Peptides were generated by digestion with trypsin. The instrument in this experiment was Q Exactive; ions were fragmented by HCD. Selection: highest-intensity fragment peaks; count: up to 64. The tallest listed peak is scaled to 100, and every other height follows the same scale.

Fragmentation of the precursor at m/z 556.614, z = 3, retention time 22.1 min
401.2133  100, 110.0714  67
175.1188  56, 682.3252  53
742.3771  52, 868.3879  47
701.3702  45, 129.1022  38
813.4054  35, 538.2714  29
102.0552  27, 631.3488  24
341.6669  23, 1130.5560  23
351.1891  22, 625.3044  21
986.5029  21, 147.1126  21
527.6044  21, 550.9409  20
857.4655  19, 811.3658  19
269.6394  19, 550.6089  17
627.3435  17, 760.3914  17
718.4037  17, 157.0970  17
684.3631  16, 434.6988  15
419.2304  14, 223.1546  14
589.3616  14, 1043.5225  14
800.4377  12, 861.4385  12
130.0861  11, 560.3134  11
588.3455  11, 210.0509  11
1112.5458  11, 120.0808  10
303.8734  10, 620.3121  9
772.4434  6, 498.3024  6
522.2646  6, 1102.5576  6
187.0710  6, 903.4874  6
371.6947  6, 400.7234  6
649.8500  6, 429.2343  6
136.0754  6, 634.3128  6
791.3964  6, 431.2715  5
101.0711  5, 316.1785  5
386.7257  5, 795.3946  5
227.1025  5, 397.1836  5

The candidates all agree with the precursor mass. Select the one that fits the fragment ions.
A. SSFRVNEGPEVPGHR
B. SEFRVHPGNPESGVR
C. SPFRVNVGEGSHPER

Select C (SPFRVNVGEGSHPER). The b and y ions that match come to 1 for A, 1 for B and 22 for C.

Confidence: confident
Fragment matches:
immonium E 102.06
immonium H 110.07
immonium F 120.08
a2 157.10
y1 175.12
int(GE) 187.07
int(PE) 227.10
y4++ 269.64
y6++ 341.67
b6++ 351.19
y7-H2O++ 397.18
b7++ 400.72
y3 401.21
b8++ 429.23
y8++ 434.70
b10++ 522.26
y14+++ 527.60
y4 538.27
precursor-H2O+++ 550.61
precursor-NH3+++ 550.94
y5 625.30
b12++ 634.31
y6 682.33
b6 701.37
y13++ 742.38
a7 772.44
b7 800.44
y7 811.37
b8 857.47
y8 868.39
b9 986.50
b10 1043.52
a11 1102.56
b11-H2O 1112.55
b11 1130.56